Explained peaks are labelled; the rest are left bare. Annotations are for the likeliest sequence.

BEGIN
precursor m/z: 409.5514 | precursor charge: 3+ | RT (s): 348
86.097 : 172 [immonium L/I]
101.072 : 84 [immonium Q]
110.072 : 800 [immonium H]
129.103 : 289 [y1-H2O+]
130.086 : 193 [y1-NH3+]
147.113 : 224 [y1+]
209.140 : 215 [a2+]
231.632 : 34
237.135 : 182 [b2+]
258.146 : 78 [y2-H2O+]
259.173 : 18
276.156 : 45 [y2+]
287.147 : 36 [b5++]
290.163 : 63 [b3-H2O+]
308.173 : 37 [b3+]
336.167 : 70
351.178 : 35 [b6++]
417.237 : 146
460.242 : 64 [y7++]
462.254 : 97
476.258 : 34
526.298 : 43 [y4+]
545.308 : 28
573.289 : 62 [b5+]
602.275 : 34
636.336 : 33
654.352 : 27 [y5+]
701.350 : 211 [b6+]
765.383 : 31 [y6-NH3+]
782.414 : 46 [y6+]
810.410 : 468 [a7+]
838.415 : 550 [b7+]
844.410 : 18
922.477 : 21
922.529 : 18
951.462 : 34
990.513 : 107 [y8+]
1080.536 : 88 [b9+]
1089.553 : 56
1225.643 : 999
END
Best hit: HVAHQQHIEK
ID confidence: very high
Modified residues: none
Precursor error: +0.6 ppm
Explained intensity: 72%
Backbone bonds with an ion: 8 of 9
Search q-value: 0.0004
Source protein: Gap junction beta-1 protein (GJB1, P08034)
Taxon: Homo sapiens

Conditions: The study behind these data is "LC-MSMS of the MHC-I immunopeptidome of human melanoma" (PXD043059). The sample comes from Homo sapiens. Peptides analyzed as is, no protease digest. Note that the instrument was orbitrap.